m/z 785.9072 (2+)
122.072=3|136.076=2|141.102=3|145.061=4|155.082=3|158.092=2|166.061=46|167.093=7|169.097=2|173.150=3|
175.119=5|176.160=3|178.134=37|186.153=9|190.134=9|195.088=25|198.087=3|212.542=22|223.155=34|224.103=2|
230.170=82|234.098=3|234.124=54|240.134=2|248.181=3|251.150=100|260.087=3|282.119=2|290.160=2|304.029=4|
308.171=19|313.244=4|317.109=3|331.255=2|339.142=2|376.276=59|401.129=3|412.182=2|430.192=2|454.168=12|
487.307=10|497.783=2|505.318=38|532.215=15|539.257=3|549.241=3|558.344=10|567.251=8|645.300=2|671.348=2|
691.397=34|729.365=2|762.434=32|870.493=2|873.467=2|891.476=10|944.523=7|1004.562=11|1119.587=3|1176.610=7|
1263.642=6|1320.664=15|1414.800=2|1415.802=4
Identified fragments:
* 145.061 = internal GS
* 167.093 = internal HG-CO
* 195.088 = internal HG
* 223.155 = a2
* 230.170 = whole tag
* 251.150 = b2
* 260.087 = internal SGD
* 282.119 = internal HGS
* 290.160 = b3-H2O
* 308.171 = b3
* 317.109 = internal GSGD
* 339.142 = internal HGSG
* 376.276 = y1
* 487.307 = y2-H2O
* 505.318 = y2
* 539.257 = a6
* 549.241 = b6-H2O
* 567.251 = b6
* 691.397 = y3
* 729.365 = y11++
* 762.434 = y4
* 873.467 = y5-H2O
* 891.476 = y5
* 1004.562 = y6
* 1119.587 = y7
* 1176.610 = y8
* 1263.642 = y9
* 1320.664 = y10
Assignment: LHGSGDLEAWEK(tmt)
P(correct): 99%
PTMs: a TMT 6/10/11-plex tag on K12
Elemental formula: C67[13C]4H108N17[15N]O22
Theoretical neutral mass: 1569.7990 Da
Precursor error: +0.5 ppm
Intensity explained: 64%
Backbone bonds with an ion: 11 of 11
Taxon: Mus musculus
Observed mass: 1569.800 Da

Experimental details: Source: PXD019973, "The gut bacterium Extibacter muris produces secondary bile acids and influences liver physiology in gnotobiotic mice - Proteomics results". The sample under study is from Mus musculus. enzyme=trypsin. Data were collected on Q Exactive HF.